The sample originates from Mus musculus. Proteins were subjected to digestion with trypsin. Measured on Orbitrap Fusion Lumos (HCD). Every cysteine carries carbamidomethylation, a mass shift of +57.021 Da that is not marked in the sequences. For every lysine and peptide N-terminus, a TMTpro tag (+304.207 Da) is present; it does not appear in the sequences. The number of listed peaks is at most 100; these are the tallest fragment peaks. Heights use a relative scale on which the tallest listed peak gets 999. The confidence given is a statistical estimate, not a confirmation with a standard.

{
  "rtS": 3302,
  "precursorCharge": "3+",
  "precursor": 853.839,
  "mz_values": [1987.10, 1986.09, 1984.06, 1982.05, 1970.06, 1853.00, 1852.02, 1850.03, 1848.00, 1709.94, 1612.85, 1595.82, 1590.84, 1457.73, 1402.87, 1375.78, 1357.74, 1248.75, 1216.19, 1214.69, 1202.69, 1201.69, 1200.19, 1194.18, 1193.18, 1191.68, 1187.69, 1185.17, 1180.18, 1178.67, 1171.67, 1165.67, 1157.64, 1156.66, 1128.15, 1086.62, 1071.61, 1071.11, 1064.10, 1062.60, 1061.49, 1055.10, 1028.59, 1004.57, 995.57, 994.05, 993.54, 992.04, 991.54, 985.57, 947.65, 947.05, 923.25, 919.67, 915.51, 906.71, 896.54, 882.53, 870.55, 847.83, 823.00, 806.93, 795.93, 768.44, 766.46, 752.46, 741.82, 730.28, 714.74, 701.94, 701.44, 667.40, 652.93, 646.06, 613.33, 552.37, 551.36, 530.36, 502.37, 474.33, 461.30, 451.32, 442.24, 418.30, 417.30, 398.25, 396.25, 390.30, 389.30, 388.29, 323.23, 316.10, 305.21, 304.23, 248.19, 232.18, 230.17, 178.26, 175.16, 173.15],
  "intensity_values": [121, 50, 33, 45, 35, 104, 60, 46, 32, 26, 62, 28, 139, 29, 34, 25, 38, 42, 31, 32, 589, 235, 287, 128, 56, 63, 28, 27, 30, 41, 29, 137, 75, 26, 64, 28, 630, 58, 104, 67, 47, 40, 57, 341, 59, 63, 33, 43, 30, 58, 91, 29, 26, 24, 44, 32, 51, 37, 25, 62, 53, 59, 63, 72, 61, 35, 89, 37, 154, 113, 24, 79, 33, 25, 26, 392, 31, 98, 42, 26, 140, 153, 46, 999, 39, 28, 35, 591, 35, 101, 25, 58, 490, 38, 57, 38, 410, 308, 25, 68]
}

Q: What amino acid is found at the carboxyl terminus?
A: That is lysine (K).

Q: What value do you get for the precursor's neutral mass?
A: 2558.495 Da, calculated as (m/z − 1.00728) × 3.

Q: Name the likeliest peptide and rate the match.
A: IPKPSRDELFTDTK (very high)

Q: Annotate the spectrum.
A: 305.21: tag ion | 390.30: a1 | 418.30: b1 | 451.32: y1 | 474.33: b3^2+ | 502.37: int PK-28 | 530.36: int PK | 552.37: y2 | 667.40: y3 | 701.94: b7^2+ | 714.74: y13^3+ | 766.46: b8^2+ | 768.44: y4 | 806.93: y11^2+ | 823.00: b9^2+ | 847.83: precursor-18^3+ | 870.55: int PKPSR | 896.54: b10^2+ | 915.51: y5 | 919.67: a3 | 947.05: b11^2+ | 947.65: b3 | 985.57: int PKPSRD | 995.57: b12-18^2+ | 1004.57: b12^2+ | 1028.59: y6 | 1055.10: b13^2+ | 1062.60: y13-18^2+ | 1071.61: y13^2+ | 1157.64: y7 | 1402.87: b7 | 1595.82: y11-17 | 1612.85: y11